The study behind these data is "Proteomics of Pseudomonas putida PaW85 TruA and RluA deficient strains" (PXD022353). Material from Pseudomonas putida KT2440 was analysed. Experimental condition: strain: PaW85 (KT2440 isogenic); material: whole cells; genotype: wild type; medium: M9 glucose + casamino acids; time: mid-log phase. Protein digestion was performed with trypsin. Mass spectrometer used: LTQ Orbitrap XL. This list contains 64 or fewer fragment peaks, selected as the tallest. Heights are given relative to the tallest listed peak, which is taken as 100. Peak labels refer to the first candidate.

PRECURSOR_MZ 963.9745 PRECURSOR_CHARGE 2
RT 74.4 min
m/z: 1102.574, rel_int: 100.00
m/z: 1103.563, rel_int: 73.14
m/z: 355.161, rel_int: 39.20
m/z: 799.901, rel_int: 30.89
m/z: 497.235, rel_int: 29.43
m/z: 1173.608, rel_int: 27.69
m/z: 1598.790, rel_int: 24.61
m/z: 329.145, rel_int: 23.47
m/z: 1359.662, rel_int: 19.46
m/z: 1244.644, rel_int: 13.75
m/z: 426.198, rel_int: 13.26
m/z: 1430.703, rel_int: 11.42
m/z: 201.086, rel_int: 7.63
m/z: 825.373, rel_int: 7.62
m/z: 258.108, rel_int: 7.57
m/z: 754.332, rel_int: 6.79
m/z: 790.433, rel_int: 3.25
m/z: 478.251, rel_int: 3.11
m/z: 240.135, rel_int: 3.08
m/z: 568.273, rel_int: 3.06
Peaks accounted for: 478.251 y4+; 790.433 y8+; 1102.574 y11+; 1173.608 y12+; 1244.644 y13+; 1359.662 y14+; 1430.703 y15+; 1598.790 y17+; 799.901 y17++; 201.086 b2+; 329.145 b3+; 426.198 b4+; 497.235 b5+; 568.273 b6+; 754.332 b8+; 825.373 b9+; 240.135 int(PAA); 258.108 int(EQ); 355.161 int(EQP)
Peptide call: AEQPAADAAPTNGALATTEK
Match confidence: confident, 99%
Molecular formula: C80H131N23O32
Error: +0.7 ppm
Share of listed intensity explained: 84%
Bond coverage: 10 of 19
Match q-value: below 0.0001
Protein: Glucans biosynthesis protein G (opgG, Q88D03)
Residues: 526-545
Taxon: Pseudomonas putida
Measured neutral mass: 1925.934 Da
Order taken from the database: A1-E2, P10-N12, G13-A16, T17-K20